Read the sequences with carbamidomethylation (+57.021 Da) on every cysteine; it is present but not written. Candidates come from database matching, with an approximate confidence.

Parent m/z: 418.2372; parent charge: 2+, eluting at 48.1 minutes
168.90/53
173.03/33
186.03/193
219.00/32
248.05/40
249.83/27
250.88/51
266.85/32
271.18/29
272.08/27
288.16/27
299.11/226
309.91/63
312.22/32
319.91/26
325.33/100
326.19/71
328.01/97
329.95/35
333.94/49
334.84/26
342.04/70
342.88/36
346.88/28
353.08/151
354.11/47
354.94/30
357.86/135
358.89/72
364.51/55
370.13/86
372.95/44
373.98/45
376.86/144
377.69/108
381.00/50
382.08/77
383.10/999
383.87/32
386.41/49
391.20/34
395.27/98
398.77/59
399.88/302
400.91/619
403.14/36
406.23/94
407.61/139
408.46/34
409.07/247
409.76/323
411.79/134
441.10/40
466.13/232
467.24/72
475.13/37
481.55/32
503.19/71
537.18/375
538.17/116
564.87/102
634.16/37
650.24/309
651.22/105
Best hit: ANLAAFTK
How sure: 0.99
Calculated monoisotopic mass: 834.4600 Da | Intensity explained: 48% | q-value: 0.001 | Observed mass: 834.460 Da | Order taken from the database: T7-K8
What each peak is:
168.90/53 "b2-NH3"
173.03/33 "unknown"
186.03/193 "b2"
219.00/32 "unknown"
248.05/40 "y2"
249.83/27 "unknown"
250.88/51 "unknown"
266.85/32 "unknown"
271.18/29 "a3"
272.08/27 "unknown"
288.16/27 "unknown"
299.11/226 "b3"
309.91/63 "unknown"
312.22/32 "unknown"
319.91/26 "unknown"
325.33/100 "unknown"
326.19/71 "unknown"
328.01/97 "unknown"
329.95/35 "unknown"
333.94/49 "unknown"
334.84/26 "unknown"
342.04/70 "unknown"
342.88/36 "unknown"
346.88/28 "unknown"
353.08/151 "b4-NH3"
354.11/47 "b4-NH3 iso1"
354.94/30 "unknown"
357.86/135 "unknown"
358.89/72 "unknown"
364.51/55 "unknown"
370.13/86 "b4"
372.95/44 "unknown"
373.98/45 "unknown"
376.86/144 "unknown"
377.69/108 "unknown"
381.00/50 "unknown"
382.08/77 "unknown"
383.10/999 "y7++"
383.87/32 "unknown"
386.41/49 "unknown"
391.20/34 "unknown"
395.27/98 "y3"
398.77/59 "unknown"
399.88/302 "unknown"
400.91/619 "unknown"
403.14/36 "unknown"
406.23/94 "unknown"
407.61/139 "unknown"
408.46/34 "unknown"
409.07/247 "parent-H2O++"
409.76/323 "unknown"
411.79/134 "unknown"
441.10/40 "b5"
466.13/232 "y4"
467.24/72 "y4 iso1"
475.13/37 "unknown"
481.55/32 "unknown"
503.19/71 "unknown"
537.18/375 "y5"
538.17/116 "y5 iso1"
564.87/102 "unknown"
634.16/37 "unknown"
650.24/309 "y6"
651.22/105 "y6 iso1"

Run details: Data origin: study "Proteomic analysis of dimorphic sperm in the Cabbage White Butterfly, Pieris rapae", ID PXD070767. The sample material stems from Pieris rapae rapae. Sample details: health: wild-caught adult male. The digest was prepared with trypsin. The instrument in this experiment was Orbitrap Fusion Lumos; ions were fragmented by CID. Expect fragment mass errors of up to 0.5 m/z.